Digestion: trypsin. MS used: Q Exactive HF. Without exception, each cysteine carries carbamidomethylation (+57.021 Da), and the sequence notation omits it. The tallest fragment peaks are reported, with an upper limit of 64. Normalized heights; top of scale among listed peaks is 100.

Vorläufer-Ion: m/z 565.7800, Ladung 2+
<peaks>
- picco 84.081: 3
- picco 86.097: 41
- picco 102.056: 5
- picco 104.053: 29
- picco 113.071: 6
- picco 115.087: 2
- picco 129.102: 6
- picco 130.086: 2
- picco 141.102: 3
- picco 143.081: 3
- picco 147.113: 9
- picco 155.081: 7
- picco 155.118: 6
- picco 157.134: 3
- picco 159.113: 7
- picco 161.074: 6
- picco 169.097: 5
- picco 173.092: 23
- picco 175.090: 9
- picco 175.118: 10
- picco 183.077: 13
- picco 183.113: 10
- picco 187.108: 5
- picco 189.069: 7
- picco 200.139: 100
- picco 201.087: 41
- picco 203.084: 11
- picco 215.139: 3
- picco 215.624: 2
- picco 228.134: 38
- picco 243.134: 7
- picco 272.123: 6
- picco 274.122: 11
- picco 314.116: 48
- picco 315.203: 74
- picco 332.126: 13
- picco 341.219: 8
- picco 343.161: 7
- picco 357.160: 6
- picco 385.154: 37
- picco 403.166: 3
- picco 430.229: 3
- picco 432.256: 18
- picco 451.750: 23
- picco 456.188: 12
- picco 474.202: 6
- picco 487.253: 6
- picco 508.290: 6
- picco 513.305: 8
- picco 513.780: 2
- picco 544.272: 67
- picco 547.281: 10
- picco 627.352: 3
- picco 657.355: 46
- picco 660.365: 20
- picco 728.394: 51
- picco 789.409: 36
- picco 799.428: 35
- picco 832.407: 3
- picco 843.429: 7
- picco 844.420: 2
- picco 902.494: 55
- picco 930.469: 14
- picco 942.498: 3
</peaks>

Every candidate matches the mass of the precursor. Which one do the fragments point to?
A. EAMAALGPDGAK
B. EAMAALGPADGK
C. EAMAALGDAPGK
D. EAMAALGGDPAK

Answer: D
Matched b and y fragment ions: 11 for A, 11 for B, 11 for C and 13 for D.

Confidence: secure, 99%
Ions assigned:
  147.11 y1
  315.20 y3
  430.23 y4
  487.25 y5
  544.27 y6
  657.36 y7
  728.39 y8
  799.43 y9
  930.47 y10
  201.09 b2
  332.13 b3
  403.17 b4
  474.20 b5
  129.10 y1-H2O
  130.09 y1-NH3
  200.14 y2-H2O
  183.08 b2-H2O
  314.12 b3-H2O
  385.15 b4-H2O
  456.19 b5-H2O
  102.06 a1
  173.09 a2
  115.09 AA-CO internal
  141.10 PA-CO internal
  143.08 AA internal
  169.10 PA internal
  175.09 AM-CO internal
  203.08 AM internal
  228.13 LGG internal
  274.12 AMA internal
  343.16 LGGD internal
  84.08 imm. K-NH3
  86.10 imm. L/I
  104.05 imm. M